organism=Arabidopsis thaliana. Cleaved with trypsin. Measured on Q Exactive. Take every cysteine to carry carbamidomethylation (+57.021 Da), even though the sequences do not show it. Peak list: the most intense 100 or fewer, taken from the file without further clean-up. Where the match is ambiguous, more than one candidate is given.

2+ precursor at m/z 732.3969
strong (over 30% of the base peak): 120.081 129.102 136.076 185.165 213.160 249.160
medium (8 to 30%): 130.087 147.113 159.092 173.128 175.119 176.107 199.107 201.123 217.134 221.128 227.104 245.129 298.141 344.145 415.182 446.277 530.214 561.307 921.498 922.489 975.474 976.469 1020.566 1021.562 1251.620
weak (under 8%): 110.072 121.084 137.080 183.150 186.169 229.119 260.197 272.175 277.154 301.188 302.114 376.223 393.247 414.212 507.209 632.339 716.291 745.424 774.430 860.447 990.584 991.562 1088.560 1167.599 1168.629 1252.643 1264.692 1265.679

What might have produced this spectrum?
VIYIDDLADWIK
Estimated confidence: high, 90%

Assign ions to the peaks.
129.10 is y1-H2O; 130.09 is y1-NH3; 136.08 is imm. Y; 137.08 is imm. Y iso1; 147.11 is y1; 159.09 is imm. W; 185.17 is a2; 186.17 is a2 iso1; 201.12 is internal ID-CO; 213.16 is b2; 229.12 is internal ID; 249.16 is internal IY-CO; 260.20 is y2; 277.15 is internal IY; 302.11 is internal DW; 344.15 is internal IDD; 376.22 is b3; 415.18 is internal DDLA; 446.28 is y3; 507.21 is internal YIDD; 561.31 is y4; 632.34 is y5; 745.42 is y6; 860.45 is y7; 975.47 is y8; 976.47 is y8 iso1; 1088.56 is y9; 1251.62 is y10

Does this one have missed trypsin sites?
There are none.

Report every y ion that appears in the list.
y1, y2, y3, y4, y5, y6, y7, y8, y9 and y10.

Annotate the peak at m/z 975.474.
m/z: 975.474 | Ion: y8 | Description: the last 8 residues (DDLADWIK), charge 1+

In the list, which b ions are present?
b2 and b3.